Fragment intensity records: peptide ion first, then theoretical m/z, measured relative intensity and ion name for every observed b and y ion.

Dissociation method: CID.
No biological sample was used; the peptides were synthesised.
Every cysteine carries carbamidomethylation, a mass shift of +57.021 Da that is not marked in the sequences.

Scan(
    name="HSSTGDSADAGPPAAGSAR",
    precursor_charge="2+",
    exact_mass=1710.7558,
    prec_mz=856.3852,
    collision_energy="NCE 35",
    msms=[
    (726.389,100,"y8"),
    (1127.544,98,"y13"),
    (1487.672,74,"y17"),
    (783.411,60,"y9"),
    (969.475,57,"y11"),
    (585.226,52,"b6"),
    (986.381,34,"b11"),
    (1040.512,34,"y12"),
    (1251.524,30,"b14"),
    (1400.640,30,"y16"),
    (461.247,23,"y5"),
    (929.360,23,"b10"),
    (743.295,22,"b8"),
    (1574.704,21,"y18"),
    (672.258,18,"b7"),
    (532.284,16,"y6"),
    (390.210,14,"y4"),
    (564.276,13,"y13^2+"),
    (1299.592,13,"y15"),
    (1537.651,12,"b18"),
    (413.178,11,"b4"),
    (465.183,10,"b10^2+"),
    (1242.571,9,"y14"),
    (470.199,8,"b5"),
    (629.337,8,"y7"),
    (1322.561,7,"b15"),
    (1466.614,7,"b17"),
    (333.188,3,"y3"),
    (650.300,2,"y15^2+"),
    (690.295,2,"b16^2+"),
    (744.340,2,"y17^2+"),
    (1083.434,2,"b12")
]
)

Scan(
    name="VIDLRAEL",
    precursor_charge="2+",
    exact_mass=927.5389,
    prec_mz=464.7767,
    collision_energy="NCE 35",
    msms=[
    (716.394,100,"y6"),
    (213.160,27,"b2"),
    (399.229,18,"b7^2+"),
    (797.452,16,"b7"),
    (601.367,8,"y5"),
    (328.187,7,"b3"),
    (488.283,5,"y4"),
    (334.708,4,"b6^2+"),
    (829.478,4,"y7"),
    (441.271,3,"b4"),
    (597.372,3,"b5"),
    (415.243,2,"y7^2+"),
    (668.409,2,"b6"),
    (332.182,1,"y3")
]
)

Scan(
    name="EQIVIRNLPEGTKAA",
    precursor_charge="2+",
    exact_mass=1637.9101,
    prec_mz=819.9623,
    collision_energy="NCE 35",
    msms=[
    (775.438,100,"b14^2+"),
    (966.573,86,"b8"),
    (673.352,45,"y7"),
    (739.446,22,"b6"),
    (1192.668,22,"b10"),
    (755.441,21,"y14^2+"),
    (1350.738,20,"b12"),
    (786.436,12,"y8"),
    (1056.580,12,"y10"),
    (1169.664,11,"y11"),
    (675.872,9,"b12^2+"),
    (853.489,9,"b7"),
    (900.479,8,"y9"),
    (1268.732,8,"y12"),
    (447.256,6,"y5"),
    (634.870,6,"y12^2+"),
    (1063.626,6,"b9"),
    (1249.690,6,"b11"),
    (371.193,5,"b3"),
    (576.299,5,"y6"),
    (585.336,5,"y11^2+"),
    (691.412,5,"y13^2+"),
    (289.187,4,"y3"),
    (470.261,4,"b4"),
    (583.345,4,"b5"),
    (1381.816,4,"y13"),
    (258.108,2,"b2"),
    (390.235,2,"y4"),
    (532.317,2,"b9^2+"),
    (625.349,2,"b11^2+")
]
)

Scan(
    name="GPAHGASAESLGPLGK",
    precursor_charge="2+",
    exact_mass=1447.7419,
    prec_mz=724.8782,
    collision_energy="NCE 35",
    msms=[
    (612.323,100,"y13^2+"),
    (1086.579,79,"y12"),
    (958.520,34,"y10"),
    (1029.557,24,"y11"),
    (978.464,20,"b11"),
    (471.293,18,"y5"),
    (671.409,16,"y7"),
    (1035.485,15,"b12"),
    (491.236,14,"b6"),
    (871.488,14,"y9"),
    (1245.622,14,"b14"),
    (363.178,13,"b4"),
    (778.348,13,"b9"),
    (414.271,10,"y4"),
    (800.451,10,"y8"),
    (647.841,9,"y14^2+"),
    (1223.638,9,"y13"),
    (420.199,7,"b5"),
    (578.268,7,"b7"),
    (584.377,7,"y6"),
    (649.305,7,"b8"),
    (865.380,7,"b10"),
    (696.367,5,"y15^2+"),
    (1294.675,5,"y14"),
    (1302.644,4,"b15"),
    (317.218,2,"y3"),
    (623.315,2,"b14^2+"),
    (651.826,2,"b15^2+"),
    (566.773,1,"b13^2+"),
    (1132.538,1,"b13")
]
)

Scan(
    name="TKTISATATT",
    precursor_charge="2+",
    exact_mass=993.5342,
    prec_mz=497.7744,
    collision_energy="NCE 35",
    msms=[
    (444.282,100,"b4"),
    (602.351,96,"b6"),
    (875.483,88,"b9"),
    (438.245,85,"b9^2+"),
    (551.267,69,"y6"),
    (774.436,69,"b8"),
    (703.398,58,"b7"),
    (393.198,54,"y4"),
    (765.399,50,"y8"),
    (464.235,38,"y5"),
    (221.113,35,"y2"),
    (230.150,35,"b2"),
    (531.314,35,"b5"),
    (331.198,12,"b3"),
    (664.351,12,"y7"),
    (292.150,8,"y3"),
    (447.251,8,"y9^2+"),
    (387.721,4,"b8^2+")
]
)

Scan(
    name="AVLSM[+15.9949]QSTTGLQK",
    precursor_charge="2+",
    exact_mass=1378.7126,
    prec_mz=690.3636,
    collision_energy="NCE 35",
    msms=[
    (605.311,100,"y11^2+"),
    (1096.530,47,"y10"),
    (734.404,37,"y7"),
    (862.463,31,"y8"),
    (445.277,29,"y4"),
    (548.769,27,"y10^2+"),
    (647.372,26,"y6"),
    (546.325,23,"y5"),
    (1233.614,23,"b12"),
    (646.323,22,"b6"),
    (1009.498,22,"y9"),
    (1105.556,19,"b11"),
    (654.845,16,"y12^2+"),
    (518.264,12,"b5"),
    (935.450,12,"b9"),
    (1209.614,10,"y11"),
    (388.255,9,"y3"),
    (505.253,9,"y9^2+"),
    (834.403,9,"b8"),
    (275.171,8,"y2"),
    (733.355,8,"b7"),
    (284.197,7,"b3"),
    (992.472,7,"b10"),
    (371.229,5,"b4"),
    (431.735,1,"y8^2+")
]
)